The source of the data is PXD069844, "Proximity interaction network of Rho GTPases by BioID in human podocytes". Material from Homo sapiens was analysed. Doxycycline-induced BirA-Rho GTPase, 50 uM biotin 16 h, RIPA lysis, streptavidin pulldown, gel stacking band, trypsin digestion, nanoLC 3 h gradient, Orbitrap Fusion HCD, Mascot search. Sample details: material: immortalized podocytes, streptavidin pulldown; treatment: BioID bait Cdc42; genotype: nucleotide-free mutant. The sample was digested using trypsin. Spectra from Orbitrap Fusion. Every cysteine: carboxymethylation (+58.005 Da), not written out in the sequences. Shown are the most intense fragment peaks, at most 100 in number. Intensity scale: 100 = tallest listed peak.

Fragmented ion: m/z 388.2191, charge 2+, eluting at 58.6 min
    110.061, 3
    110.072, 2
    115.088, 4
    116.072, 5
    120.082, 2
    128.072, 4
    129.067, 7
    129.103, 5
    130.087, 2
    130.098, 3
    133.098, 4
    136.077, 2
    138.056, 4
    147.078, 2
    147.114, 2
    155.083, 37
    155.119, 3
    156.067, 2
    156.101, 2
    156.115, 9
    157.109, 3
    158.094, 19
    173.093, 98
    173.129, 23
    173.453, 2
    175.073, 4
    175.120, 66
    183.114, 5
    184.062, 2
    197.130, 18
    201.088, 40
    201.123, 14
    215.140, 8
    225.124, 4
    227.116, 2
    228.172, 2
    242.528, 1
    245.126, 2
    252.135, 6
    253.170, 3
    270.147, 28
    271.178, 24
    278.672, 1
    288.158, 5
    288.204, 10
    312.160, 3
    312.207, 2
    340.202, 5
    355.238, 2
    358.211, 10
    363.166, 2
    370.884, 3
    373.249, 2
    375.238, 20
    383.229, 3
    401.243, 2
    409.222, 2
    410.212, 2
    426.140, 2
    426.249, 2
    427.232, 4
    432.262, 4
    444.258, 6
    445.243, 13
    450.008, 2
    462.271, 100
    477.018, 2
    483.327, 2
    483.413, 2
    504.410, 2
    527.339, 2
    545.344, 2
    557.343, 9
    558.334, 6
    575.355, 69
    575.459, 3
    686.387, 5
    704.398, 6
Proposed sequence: AEISSIR
Estimated probability: 50%
Could also be: AELSSIR (50%)
I/L variants: identical fragment masses.
Precursor neutral mass: 774.424 Da
Peak identities under the best match:
internal SS-CO: 147.078
y1-H2O: 157.109
y1-NH3: 158.094
a2: 173.093
internal IS-CO: 173.129
internal SS: 175.073
y1: 175.120
internal IS-H2O: 183.114
b2: 201.088
internal IS: 201.123
internal ISS-H2O: 270.147
y2-NH3: 271.178
internal ISS: 288.158
y2: 288.204
y3-NH3: 358.211
y3: 375.238
internal ISSI: 401.243
y4-H2O: 444.258
y4-NH3: 445.243
y4: 462.271
y5-H2O: 557.343
y5-NH3: 558.334
y5: 575.355
y6-H2O: 686.387
y6: 704.398